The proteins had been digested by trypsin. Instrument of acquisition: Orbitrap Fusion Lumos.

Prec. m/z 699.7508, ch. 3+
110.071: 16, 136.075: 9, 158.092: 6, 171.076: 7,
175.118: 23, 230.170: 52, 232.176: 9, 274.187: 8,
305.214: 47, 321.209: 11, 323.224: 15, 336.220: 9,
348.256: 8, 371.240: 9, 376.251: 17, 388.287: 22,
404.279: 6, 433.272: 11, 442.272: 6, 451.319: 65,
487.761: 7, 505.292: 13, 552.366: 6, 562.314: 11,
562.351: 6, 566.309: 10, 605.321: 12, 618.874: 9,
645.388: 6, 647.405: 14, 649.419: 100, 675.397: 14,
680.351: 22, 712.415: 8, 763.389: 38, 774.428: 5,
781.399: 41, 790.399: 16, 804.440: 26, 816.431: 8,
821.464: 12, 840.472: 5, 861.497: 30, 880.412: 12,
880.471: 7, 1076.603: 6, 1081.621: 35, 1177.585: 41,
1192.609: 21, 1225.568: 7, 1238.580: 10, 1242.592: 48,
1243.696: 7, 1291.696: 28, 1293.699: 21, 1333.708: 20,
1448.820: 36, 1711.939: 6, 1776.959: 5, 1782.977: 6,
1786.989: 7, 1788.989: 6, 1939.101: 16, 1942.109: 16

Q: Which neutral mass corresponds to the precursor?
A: (m/z − 1.00728) × 3 = 2096.231 Da.

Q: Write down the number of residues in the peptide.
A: It has 11 residues.

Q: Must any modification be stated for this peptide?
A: Yes, record a TMTpro tag on the N-terminus, a TMTpro tag on K6 and a TMTpro tag on K11.

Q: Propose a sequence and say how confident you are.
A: (+304.21)-AEGLEK(+304.21)PDPTK(+304.21) (confident, 99%)

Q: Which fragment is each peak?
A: 649.419 (y3), 451.319 (y1), 305.214 (tag ion), 1448.820 (b8), 861.497 (y5), 804.440 (b5), 376.251 (b1), 647.405 (y6++), 675.397 (b4), 505.292 (b2), 562.314 (b3), 618.874 (b6++), 348.256 (a1), 552.366 (y2), 645.388 (int. K(+304.21)PD), 774.428 (int. EK(+304.21)PD)

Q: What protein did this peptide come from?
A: Zinc finger CCHC domain-containing protein 17 (Zcchc17, Q9ESX4), residues 170 to 180.

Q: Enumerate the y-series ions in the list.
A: y1, y2, y3, y5 and y6.

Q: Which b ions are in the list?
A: b1, b2, b3, b4, b5, b6 and b8.